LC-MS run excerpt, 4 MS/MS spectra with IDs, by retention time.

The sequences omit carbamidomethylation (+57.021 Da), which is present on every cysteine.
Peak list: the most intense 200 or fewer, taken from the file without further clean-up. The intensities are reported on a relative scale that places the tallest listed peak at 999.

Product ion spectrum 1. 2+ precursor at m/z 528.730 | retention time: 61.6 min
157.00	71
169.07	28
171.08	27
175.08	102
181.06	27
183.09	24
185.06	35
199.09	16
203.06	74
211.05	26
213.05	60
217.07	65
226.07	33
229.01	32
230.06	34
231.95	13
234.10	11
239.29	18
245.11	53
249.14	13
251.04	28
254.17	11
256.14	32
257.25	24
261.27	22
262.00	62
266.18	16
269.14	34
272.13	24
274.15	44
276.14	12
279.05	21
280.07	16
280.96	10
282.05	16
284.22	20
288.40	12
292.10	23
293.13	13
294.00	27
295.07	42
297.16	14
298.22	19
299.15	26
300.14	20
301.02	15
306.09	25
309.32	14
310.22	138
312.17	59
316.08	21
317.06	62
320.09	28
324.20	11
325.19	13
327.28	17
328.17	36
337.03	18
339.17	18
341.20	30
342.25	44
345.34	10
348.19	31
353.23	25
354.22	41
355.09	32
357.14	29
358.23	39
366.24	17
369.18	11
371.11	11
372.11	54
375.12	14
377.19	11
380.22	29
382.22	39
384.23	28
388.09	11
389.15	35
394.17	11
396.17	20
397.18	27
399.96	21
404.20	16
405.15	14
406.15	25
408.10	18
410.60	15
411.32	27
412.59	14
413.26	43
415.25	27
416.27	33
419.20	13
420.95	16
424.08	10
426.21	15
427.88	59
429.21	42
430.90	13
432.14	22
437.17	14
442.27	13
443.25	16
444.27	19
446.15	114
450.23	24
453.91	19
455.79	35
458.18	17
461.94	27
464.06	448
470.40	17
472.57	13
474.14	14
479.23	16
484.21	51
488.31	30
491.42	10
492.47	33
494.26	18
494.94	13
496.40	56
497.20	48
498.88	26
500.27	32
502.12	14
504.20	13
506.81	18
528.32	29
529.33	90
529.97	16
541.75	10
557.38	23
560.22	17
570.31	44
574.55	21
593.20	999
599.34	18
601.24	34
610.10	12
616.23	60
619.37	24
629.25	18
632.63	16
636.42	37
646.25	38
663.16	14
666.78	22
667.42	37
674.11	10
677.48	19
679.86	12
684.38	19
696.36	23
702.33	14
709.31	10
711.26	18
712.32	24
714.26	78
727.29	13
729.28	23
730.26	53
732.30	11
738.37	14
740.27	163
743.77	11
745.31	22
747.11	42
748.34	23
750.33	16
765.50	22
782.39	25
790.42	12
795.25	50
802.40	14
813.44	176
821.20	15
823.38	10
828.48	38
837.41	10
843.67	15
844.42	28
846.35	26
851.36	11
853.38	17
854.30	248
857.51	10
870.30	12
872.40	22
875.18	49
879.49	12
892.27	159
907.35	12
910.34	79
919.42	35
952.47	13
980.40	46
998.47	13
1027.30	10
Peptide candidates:
1. SDNM[+15.9949]PWYK, probability 0.99
Modified residues: oxidation on M4
Calculated mass: 1055.4382 Da
Marked peaks:
mz,ion
175.08,a_2
185.06,b_2-H2O
203.06,b_2
292.10,y_2-H2O
299.15,b_3-H2O
310.22,y_2
317.06,b_3
446.15,b_4-H2O
464.06,b_4
593.20,y_4
729.28,b_6-H2O
740.27,y_5
854.30,y_6
892.27,b_7-H2O
910.34,b_7

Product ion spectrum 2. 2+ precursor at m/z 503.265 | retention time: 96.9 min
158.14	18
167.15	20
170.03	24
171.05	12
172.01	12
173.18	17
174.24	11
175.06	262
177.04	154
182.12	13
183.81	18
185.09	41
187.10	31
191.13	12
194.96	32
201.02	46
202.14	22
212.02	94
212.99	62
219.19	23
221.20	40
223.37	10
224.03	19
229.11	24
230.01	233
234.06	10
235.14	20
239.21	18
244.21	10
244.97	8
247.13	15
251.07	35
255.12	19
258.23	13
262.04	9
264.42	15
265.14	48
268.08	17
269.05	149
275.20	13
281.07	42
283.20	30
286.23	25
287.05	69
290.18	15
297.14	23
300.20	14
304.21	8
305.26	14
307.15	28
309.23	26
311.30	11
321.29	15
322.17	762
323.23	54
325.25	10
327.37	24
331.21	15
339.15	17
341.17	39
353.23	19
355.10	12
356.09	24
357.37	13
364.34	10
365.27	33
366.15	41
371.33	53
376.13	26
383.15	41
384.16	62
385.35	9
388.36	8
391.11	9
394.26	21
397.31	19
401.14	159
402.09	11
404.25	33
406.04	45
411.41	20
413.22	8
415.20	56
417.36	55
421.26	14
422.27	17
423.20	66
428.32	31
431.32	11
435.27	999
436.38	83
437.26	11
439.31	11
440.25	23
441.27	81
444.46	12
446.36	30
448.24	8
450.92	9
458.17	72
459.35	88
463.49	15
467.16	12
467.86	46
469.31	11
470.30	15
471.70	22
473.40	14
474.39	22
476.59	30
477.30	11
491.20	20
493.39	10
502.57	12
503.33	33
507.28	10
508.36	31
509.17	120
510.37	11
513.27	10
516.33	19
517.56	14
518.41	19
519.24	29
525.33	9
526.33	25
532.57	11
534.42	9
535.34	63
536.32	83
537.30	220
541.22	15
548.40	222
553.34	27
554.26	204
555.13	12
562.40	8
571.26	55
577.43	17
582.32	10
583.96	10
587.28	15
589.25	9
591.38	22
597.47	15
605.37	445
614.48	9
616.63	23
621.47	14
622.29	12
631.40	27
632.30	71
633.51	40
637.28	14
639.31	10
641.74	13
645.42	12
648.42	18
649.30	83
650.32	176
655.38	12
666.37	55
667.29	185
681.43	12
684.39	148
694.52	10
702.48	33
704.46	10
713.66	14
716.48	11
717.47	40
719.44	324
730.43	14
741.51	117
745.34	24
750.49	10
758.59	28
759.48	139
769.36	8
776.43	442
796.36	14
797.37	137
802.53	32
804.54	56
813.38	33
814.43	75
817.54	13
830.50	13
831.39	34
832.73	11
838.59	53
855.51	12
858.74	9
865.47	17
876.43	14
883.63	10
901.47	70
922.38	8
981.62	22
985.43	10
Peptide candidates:
1. DNGNGLLFR, probability 0.99
Modified residues: none
Calculated mass: 1004.5039 Da
Marked peaks:
mz,ion
175.06,y_1
212.02,b_2-H2O
230.01,b_2
269.05,b_3-H2O
287.05,b_3
322.17,y_2
383.15,b_4-H2O
384.16,b_4-NH3
385.35,b_4-NH3 isotope
401.14,b_4
402.09,b_4 isotope
435.27,y_3
436.38,y_3 isotope
458.17,b_5
548.40,y_4
554.26,b_6-NH3
555.13,b_6-NH3 isotope
571.26,b_6
605.37,y_5
666.37,b_7-H2O
667.29,b_7-NH3
684.39,b_7
719.44,y_6
759.48,y_7-NH3
776.43,y_7
813.38,b_8-H2O
814.43,b_8-NH3
831.39,b_8

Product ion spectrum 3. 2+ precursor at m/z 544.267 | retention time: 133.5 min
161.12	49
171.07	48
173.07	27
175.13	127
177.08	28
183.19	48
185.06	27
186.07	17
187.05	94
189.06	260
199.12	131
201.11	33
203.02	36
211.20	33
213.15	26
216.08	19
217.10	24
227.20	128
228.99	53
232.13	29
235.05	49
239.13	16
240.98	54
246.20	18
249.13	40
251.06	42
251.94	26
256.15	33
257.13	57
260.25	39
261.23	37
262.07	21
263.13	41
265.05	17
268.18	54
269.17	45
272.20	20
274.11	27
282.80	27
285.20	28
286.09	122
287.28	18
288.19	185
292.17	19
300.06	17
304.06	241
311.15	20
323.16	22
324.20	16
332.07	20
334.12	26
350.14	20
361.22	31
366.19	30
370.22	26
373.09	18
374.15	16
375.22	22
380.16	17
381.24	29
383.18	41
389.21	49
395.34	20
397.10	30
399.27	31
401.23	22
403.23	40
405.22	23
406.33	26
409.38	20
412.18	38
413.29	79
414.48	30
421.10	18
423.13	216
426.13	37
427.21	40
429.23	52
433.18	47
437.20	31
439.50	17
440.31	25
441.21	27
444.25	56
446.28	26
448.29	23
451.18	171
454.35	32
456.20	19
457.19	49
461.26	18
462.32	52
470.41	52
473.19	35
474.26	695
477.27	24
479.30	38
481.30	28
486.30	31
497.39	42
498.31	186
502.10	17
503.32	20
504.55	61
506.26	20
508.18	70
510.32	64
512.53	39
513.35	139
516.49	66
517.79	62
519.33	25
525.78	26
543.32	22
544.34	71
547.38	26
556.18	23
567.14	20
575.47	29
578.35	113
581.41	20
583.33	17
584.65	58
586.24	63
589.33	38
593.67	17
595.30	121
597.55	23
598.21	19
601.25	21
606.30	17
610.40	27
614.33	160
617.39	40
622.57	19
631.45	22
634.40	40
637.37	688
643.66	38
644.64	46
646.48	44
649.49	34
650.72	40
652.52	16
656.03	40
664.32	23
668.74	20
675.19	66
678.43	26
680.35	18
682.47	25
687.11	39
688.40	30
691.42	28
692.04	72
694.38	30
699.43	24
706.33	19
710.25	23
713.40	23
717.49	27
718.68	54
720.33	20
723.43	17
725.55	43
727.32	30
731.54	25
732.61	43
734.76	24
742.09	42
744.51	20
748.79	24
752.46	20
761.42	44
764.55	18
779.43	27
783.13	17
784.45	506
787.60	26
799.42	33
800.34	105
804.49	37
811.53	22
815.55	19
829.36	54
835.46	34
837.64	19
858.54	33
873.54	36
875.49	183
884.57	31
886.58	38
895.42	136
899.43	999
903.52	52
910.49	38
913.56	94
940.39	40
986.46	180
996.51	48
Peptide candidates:
1. TSDFYWIR, probability 0.99
Modified residues: none
Calculated mass: 1086.5134 Da
Marked peaks:
mz,ion
161.12,a_2
171.07,b_2-H2O
175.13,y_1
189.06,b_2
286.09,b_3-H2O
288.19,y_2
304.06,b_3
433.18,b_4-H2O
451.18,b_4
474.26,y_3
614.33,b_5
637.37,y_4
784.45,y_5
800.34,b_6
895.42,b_7-H2O
899.43,y_6
986.46,y_7

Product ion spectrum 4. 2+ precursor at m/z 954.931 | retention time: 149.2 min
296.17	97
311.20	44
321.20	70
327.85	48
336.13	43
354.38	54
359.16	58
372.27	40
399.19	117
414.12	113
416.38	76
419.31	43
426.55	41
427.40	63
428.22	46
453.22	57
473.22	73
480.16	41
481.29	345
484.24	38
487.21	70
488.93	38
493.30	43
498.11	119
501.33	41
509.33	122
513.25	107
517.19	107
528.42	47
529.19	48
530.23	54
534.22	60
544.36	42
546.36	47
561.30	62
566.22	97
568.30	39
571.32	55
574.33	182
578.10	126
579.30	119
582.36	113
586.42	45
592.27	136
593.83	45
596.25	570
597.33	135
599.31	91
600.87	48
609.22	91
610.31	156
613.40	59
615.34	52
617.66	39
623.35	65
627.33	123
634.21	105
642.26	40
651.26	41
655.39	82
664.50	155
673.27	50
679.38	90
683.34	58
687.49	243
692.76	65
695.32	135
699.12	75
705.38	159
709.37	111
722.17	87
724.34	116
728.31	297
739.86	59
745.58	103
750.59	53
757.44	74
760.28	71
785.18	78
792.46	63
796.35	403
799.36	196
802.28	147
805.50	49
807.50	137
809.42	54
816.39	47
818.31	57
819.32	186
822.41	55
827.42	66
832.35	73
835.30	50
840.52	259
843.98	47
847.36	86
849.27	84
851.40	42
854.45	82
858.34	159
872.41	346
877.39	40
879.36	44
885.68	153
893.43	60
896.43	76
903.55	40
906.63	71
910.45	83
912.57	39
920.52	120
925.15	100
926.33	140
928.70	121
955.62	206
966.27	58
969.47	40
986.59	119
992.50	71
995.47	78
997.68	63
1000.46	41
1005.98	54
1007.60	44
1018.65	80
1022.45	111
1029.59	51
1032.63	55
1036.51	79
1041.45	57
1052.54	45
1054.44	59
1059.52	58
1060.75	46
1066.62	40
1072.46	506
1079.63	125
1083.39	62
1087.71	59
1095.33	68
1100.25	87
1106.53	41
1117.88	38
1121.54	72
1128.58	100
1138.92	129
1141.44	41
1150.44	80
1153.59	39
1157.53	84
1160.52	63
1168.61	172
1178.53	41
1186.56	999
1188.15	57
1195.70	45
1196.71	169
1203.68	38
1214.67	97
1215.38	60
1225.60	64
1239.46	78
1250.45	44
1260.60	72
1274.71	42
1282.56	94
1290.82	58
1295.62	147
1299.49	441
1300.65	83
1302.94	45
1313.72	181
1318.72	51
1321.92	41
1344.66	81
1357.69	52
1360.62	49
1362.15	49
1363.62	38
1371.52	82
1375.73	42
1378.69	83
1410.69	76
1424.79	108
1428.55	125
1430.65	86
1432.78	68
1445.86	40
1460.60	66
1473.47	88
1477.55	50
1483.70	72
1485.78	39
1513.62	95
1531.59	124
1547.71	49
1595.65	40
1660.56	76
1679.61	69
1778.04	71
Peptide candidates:
1. FTETMLNEFTVDCSSK, probability 0.99
Modified residues: only the fixed ones
Calculated mass: 1907.8281 Da
Marked peaks:
mz,ion
321.20,y_3
481.29,y_4
582.36,a_5
592.27,b_5-H2O
596.25,y_5
597.33,y_5 isotope
610.31,b_5
695.32,y_6
705.38,b_6-H2O
796.35,y_7
809.42,a_7
819.32,b_7-H2O
872.41,y_15-H2O²⁺
1054.44,y_9-H2O
1072.46,y_9
1186.56,y_10
1214.67,b_10
1282.56,y_11-NH3
1295.62,b_11-H2O
1299.49,y_11
1300.65,y_11 isotope
1313.72,b_11
1410.69,b_12-H2O
1428.55,b_12
1430.65,y_12
1531.59,y_13

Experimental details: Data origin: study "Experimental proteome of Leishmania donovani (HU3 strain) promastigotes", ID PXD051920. Organism: Leishmania donovani. Deep proteome profiling of Leishmania donovani HU3 promastigotes used for proteogenomic re-annotation of the genome, including new protein-coding genes, N-terminal extensions and post-translational modifications. A single cultured sample was digested by different procedures (S-Trap or in-gel, trypsin or chymotrypsin) and analysed by LC-MS/MS; there are no experimental groups. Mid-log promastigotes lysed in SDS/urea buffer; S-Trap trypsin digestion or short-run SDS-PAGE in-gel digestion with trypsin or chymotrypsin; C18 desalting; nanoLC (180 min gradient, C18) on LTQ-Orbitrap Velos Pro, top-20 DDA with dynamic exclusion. Recorded for this sample: strain: HU3; material: promastigote cells; time: mid-logarithmic growth phase; medium: RPMI with 10% fetal bovine serum and hemin. The sample was digested using trypsin. The instrument used was LTQ Orbitrap Velos. Fragment m/z values are accurate only to about 0.5.